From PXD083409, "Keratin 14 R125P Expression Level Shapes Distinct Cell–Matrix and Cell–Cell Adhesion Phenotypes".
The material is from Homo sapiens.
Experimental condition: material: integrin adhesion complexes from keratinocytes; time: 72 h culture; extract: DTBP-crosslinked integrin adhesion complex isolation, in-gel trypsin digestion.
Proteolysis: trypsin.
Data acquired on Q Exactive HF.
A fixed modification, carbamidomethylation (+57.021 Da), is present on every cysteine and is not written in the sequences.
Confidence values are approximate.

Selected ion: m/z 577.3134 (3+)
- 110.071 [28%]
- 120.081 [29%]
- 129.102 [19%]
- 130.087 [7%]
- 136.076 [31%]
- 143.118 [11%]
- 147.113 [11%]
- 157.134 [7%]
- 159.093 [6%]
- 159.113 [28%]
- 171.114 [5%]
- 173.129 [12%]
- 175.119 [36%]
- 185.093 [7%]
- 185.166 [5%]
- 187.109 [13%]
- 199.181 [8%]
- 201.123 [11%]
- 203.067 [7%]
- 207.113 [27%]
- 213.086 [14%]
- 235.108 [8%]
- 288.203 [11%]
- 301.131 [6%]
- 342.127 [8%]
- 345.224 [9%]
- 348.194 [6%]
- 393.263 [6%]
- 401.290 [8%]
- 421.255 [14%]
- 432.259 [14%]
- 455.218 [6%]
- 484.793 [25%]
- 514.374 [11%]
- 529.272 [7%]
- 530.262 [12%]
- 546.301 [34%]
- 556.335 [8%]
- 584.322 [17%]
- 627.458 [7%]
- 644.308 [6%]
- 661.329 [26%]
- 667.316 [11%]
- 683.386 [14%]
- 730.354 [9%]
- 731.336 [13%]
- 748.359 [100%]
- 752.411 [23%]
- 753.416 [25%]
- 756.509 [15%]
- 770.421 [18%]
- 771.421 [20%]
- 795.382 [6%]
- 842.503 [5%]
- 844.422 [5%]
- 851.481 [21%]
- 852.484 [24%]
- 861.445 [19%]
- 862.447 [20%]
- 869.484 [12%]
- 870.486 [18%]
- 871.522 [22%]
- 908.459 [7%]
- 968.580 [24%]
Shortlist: {"GLLHYVSVISDNSGLR": "near certain"}
Modified residues: none
Chemical formula: C76H124N22O24
Calculated monoisotopic mass: 1728.9159 Da
Mass error: +1.4 ppm
Cleavages seen: 13 of 15
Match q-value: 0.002
Order not shown by the fragments: G1-L2, L3-H4
Identified fragments:
- 110.071 [28%] (imm. H)
- 120.081 [29%] (n/a)
- 129.102 [19%] (n/a)
- 130.087 [7%] (n/a)
- 136.076 [31%] (imm. Y)
- 143.118 [11%] (a2)
- 147.113 [11%] (n/a)
- 157.134 [7%] (n/a)
- 159.093 [6%] (n/a)
- 159.113 [28%] (VS-CO internal)
- 171.114 [5%] (b2)
- 173.129 [12%] (IS-CO internal)
- 175.119 [36%] (y1)
- 185.093 [7%] (n/a)
- 185.166 [5%] (n/a)
- 187.109 [13%] (VS internal)
- 199.181 [8%] (n/a)
- 201.123 [11%] (IS internal)
- 203.067 [7%] (SD internal)
- 207.113 [27%] (n/a)
- 213.086 [14%] (n/a)
- 235.108 [8%] (n/a)
- 288.203 [11%] (y2)
- 301.131 [6%] (HY internal)
- 342.127 [8%] (n/a)
- 345.224 [9%] (y3)
- 348.194 [6%] (n/a)
- 393.263 [6%] (a4)
- 401.290 [8%] (n/a)
- 421.255 [14%] (b4)
- 432.259 [14%] (y4)
- 455.218 [6%] (n/a)
- 484.793 [25%] (n/a)
- 514.374 [11%] (n/a)
- 529.272 [7%] (y5-NH3)
- 530.262 [12%] (n/a)
- 546.301 [34%] (y5)
- 556.335 [8%] (n/a)
- 584.322 [17%] (b5)
- 627.458 [7%] (n/a)
- 644.308 [6%] (y6-NH3)
- 661.329 [26%] (y6)
- 667.316 [11%] (n/a)
- 683.386 [14%] (b6)
- 730.354 [9%] (y7-H2O)
- 731.336 [13%] (y7-NH3)
- 748.359 [100%] (y7)
- 752.411 [23%] (b7-H2O)
- 753.416 [25%] (n/a)
- 756.509 [15%] (n/a)
- 770.421 [18%] (b7)
- 771.421 [20%] (y14-H2O 2+)
- 795.382 [6%] (n/a)
- 842.503 [5%] (n/a)
- 844.422 [5%] (y8-NH3)
- 851.481 [21%] (b8-H2O)
- 852.484 [24%] (n/a)
- 861.445 [19%] (y8)
- 862.447 [20%] (y8 M+1)
- 869.484 [12%] (b8)
- 870.486 [18%] (n/a)
- 871.522 [22%] (n/a)
- 908.459 [7%] (n/a)
- 968.580 [24%] (n/a)